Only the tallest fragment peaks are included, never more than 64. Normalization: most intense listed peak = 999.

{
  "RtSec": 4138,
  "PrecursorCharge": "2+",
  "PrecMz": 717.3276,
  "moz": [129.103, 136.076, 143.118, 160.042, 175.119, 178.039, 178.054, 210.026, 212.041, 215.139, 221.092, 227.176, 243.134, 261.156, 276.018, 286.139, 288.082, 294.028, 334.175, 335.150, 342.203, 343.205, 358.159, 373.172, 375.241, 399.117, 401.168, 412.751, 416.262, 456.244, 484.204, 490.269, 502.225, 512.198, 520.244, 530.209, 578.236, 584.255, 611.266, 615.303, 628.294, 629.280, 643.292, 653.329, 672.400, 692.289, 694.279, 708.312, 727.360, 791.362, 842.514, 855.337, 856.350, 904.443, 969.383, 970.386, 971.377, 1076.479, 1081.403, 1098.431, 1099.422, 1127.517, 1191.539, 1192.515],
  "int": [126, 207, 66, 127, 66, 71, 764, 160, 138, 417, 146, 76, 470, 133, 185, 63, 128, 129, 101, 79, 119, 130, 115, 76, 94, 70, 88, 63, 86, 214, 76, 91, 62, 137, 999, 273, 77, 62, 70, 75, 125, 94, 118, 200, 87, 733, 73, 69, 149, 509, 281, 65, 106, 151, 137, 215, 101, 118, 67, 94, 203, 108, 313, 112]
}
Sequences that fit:
1. LEDGDIVGDPM[+15.9949]EK (0.99)
Chemical formula: C59H96N14O25S
Intensity explained: 48%
Bond coverage: 6 of 12
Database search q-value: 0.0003
Annotated peaks: 520.244: y4, 692.289: y6 +GD, 791.362: y7 +V, 904.443: y8 +I, 1076.479: y10 +GD, 243.134: b2 +LE, 358.159: b3 +D, 530.209: b5 +GD, 643.292: b6 +I, 129.103: y1-H2O, 456.244: y4-CH4SO, 502.225: y4-H2O, 628.294: y6-CH4SO, 727.360: y7-CH4SO, 1127.517: y11-CH4SO, 512.198: b5-H2O, 215.139: a2, 708.312: prec-H2O^2, 286.139: internal-GDI, 288.082: internal-DGD, 401.168: internal-DGDI

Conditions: Sample organism: Saccharomyces cerevisiae. FLAG-tagged Xrn1 interactome affinity purified from yeast, separated by SDS-PAGE, in-gel trypsin digestion, LC-MS/MS on Q Exactive. Sample conditions: treatment: anti-FLAG pull-down (bait Xrn1-FLAG); extract: SDS-PAGE in-gel tryptic digest. The sample was digested using trypsin. Precursors were fragmented using HCD; instrument: Q Exactive.